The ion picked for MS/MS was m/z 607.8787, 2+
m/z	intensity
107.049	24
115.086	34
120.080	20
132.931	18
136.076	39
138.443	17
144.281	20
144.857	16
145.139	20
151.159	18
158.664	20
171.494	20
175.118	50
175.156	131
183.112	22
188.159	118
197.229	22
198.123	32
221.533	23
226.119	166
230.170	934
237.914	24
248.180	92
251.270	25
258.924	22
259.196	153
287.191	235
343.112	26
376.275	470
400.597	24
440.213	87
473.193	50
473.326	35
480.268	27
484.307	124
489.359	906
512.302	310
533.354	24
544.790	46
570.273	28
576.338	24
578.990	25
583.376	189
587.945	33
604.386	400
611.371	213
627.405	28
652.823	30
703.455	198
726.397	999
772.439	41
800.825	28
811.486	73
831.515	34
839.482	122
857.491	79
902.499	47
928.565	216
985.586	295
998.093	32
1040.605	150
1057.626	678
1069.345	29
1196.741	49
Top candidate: [TMT6plex]-GPQVDIK[TMT6plex] - near certain
Monoisotopic mass: 1213.7436 Da; Precursor mass error: -0.6 ppm; Explained intensity: 69%; Cleavages seen: 6 of 6; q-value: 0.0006; Organism: Mus musculus; Precursor neutral mass: 1213.743 Da; Residues whose order the peaks leave open: none
Peak identities: 198.12 -> int PQ-CO; 226.12 -> int PQ; 230.17 -> tag ion; 259.20 -> a1; 287.19 -> b1; 376.28 -> y1; 440.21 -> int PQVD; 484.31 -> a3; 489.36 -> y2; 512.30 -> b3; 583.38 -> a4; 604.39 -> y3; 611.37 -> b4; 703.46 -> y4; 726.40 -> b5; 811.49 -> a6; 831.52 -> y5; 839.48 -> b6; 928.57 -> y6

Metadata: Sample organism: Mus musculus. Recorded for this sample: strain: C57BL/6J; genotype: wild type. Proteins were cut into peptides with trypsin. Analysis was carried out on Orbitrap Fusion Lumos.